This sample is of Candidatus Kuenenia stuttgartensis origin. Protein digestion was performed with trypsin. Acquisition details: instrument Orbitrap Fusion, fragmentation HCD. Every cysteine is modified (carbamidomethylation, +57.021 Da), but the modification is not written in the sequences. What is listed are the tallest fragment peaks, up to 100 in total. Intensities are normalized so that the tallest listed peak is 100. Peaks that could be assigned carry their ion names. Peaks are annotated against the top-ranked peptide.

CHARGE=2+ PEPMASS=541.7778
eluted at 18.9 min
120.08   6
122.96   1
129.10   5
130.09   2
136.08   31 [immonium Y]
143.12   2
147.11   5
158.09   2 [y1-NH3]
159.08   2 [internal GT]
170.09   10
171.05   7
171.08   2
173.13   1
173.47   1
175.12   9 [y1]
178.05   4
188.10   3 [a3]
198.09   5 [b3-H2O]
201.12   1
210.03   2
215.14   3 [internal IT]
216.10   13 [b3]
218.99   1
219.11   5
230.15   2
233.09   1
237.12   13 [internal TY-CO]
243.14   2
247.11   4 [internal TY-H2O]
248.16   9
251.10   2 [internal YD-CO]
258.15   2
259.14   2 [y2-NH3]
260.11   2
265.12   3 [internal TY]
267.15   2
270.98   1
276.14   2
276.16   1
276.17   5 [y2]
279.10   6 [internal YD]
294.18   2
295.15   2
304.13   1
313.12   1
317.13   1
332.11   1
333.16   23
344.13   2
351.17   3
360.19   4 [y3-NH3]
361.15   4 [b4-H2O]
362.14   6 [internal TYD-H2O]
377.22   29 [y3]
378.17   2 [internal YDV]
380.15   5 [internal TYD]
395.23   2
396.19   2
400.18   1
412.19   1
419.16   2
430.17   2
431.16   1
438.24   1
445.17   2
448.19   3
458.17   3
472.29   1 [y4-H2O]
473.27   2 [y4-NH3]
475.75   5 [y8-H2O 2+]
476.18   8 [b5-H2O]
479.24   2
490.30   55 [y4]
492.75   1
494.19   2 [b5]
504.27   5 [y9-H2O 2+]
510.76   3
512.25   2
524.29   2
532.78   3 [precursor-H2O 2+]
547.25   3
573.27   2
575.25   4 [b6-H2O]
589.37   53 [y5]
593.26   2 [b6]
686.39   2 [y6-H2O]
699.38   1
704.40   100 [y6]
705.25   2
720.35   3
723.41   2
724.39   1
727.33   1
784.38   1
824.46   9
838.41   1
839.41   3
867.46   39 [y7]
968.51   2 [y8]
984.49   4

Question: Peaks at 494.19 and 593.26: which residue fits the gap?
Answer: The distance between the peaks is 99.07, which fits the residue mass of valine (V), 99.07.

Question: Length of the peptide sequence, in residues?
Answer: Length: 10 residues.

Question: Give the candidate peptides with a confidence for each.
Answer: GGTYDVITTR
Confidence: 99%

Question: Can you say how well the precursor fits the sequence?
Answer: The m/z calculates to 541.7775, so the error is +0.6 ppm.

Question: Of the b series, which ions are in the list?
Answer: b3, b5 and b6.

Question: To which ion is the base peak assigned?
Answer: At m/z 704.40 the ion is y6, which denotes the last 6 residues (DVITTR), charge 1+.

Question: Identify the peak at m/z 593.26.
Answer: The peak at m/z 593.26 is the ion b6, which here means the first 6 residues (GGTYDV), charge 1+.